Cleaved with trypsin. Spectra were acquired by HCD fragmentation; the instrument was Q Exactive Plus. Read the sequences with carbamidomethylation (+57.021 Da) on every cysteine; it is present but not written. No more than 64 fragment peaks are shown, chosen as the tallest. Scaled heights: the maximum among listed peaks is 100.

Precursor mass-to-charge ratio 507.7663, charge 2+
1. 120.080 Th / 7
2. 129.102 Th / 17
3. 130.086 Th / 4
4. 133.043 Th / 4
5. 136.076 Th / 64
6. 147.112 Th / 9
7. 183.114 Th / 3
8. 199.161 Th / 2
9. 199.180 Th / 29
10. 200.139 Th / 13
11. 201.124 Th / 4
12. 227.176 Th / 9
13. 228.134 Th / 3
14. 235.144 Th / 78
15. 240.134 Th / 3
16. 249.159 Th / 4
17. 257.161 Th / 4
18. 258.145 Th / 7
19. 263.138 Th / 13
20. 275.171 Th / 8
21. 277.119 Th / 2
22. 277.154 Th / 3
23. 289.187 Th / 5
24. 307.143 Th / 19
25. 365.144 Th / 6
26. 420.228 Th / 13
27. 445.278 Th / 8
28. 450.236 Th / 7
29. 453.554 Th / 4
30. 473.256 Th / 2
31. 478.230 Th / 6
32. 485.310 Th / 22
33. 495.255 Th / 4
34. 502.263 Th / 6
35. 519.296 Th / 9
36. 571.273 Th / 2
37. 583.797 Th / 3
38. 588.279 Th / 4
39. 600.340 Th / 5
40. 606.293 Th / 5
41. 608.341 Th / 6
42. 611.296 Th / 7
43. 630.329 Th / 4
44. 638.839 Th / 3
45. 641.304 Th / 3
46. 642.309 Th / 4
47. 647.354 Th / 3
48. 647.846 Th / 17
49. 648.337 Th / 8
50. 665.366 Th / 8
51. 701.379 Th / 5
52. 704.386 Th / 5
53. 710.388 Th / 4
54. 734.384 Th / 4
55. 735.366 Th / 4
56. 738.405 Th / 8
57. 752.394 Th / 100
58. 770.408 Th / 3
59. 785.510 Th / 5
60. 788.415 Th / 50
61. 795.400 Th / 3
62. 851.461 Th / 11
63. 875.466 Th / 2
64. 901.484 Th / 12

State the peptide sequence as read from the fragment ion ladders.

A neutral mass of 1013.518 Da follows from the precursor at m/z 507.7663 with charge 2+.

y fragments, read from the C-terminus, starting with one water and one proton (19.018):
y1 147.112: +128.094 = K
y2 275.171: +128.059 = Q
y4 445.278: +170.107 = perhaps A + V, or G + L/I (order unknown)
y5 608.341: +163.063 = Y
y6 665.366: +57.025 = G
y7 752.394: +87.028 = S
y8 851.461: +99.067 = V
Final y -> MH+: 163.06 = Y

These steps get as far as YVSGY[170.107]QK, leaving the gaps open.

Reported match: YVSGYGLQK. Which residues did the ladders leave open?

GL accounts for the 170.107 gap (calc. 170.106).
Calculated mass 1013.518 Da; observed 1013.518 Da.

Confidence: 99%
Explained peaks: 147.112 (y1+) | 275.171 (y2+) | 445.278 (y4+) | 608.341 (y5+) | 665.366 (y6+) | 752.394 (y7+) | 851.461 (y8+) | 263.138 (b2+) | 129.102 (y1-H2O+) | 130.086 (y1-NH3+) | 257.161 (y2-H2O+) | 258.145 (y2-NH3+) | 648.337 (y6-NH3+) | 734.384 (y7-H2O+) | 735.366 (y7-NH3+) | 235.144 (a2+) | 365.144 (SGYG internal) | 136.076 (imm(Y))